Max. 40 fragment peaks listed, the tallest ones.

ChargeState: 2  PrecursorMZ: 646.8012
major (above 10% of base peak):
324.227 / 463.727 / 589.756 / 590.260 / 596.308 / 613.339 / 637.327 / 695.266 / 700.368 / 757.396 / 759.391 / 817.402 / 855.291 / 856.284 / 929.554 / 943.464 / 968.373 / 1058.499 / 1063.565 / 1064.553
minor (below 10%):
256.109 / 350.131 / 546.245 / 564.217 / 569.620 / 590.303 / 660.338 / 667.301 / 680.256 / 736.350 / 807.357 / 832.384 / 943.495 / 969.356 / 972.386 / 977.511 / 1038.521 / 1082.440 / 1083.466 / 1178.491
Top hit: AYDWGSPVQNR
Estimated confidence: very high
Mods: none | Chemical formula: C57H81N17O18 | Calculated mass: 1291.5945 Da | Precursor mass error: -5.2 ppm | Share of listed intensity explained: 40% | Bond coverage: 5 of 10 | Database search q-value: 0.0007 | Taxon: Homo sapiens | Measured neutral mass: 1291.588 Da | Cleavage: one end was not made by the enzyme | Residues the ladder does not order: A1-Y2, P7-R11
Peak assignments: 350.13 is b3, 463.73 is y8-NH3 2+, 596.31 is y5-NH3, 613.34 is y5, 680.26 is b6, 700.37 is y6, 757.40 is y7, 943.46 is y8, 1058.50 is y9

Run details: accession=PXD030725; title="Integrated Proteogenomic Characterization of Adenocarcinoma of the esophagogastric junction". Sample organism: Homo sapiens. Conditions of this sample: material: esophagogastric junction tissue. Digestion was done with trypsin. The instrument in this experiment was autoflex.